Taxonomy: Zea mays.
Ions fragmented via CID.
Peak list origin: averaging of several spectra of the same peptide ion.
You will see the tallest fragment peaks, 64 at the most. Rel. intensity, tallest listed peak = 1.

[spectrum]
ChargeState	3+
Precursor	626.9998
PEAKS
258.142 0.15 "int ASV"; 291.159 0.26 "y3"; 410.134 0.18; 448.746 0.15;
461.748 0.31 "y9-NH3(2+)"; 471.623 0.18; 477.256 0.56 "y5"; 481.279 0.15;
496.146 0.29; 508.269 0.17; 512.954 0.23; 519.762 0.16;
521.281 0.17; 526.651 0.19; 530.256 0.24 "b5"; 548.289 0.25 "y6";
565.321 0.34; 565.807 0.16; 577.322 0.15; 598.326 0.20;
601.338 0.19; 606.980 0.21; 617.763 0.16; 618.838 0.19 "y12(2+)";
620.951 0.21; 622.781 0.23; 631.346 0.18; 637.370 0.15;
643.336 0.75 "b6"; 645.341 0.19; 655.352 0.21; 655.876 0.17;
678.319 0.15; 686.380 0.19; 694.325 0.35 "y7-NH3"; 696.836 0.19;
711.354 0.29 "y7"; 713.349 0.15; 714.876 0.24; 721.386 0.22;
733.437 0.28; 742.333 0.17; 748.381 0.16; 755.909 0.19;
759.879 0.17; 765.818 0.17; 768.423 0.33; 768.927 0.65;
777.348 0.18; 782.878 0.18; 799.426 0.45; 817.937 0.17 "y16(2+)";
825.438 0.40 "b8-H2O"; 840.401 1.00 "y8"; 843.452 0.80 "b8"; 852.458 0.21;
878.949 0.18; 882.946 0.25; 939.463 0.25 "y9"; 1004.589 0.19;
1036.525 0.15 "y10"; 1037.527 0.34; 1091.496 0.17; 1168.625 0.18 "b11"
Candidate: FPTPSLVTPVEYASVGSK (prob. 0.99)
Modifications: none | Elemental formula: C87H135N19O27 | Monoisotopic mass: 1877.9775 Da | Share of listed intensity explained: 39% | Backbone bonds with an ion: 10 of 17 | Stretches of unproven order: F1-P2, T3-S5, V7-T8, S14-V15, G16-K18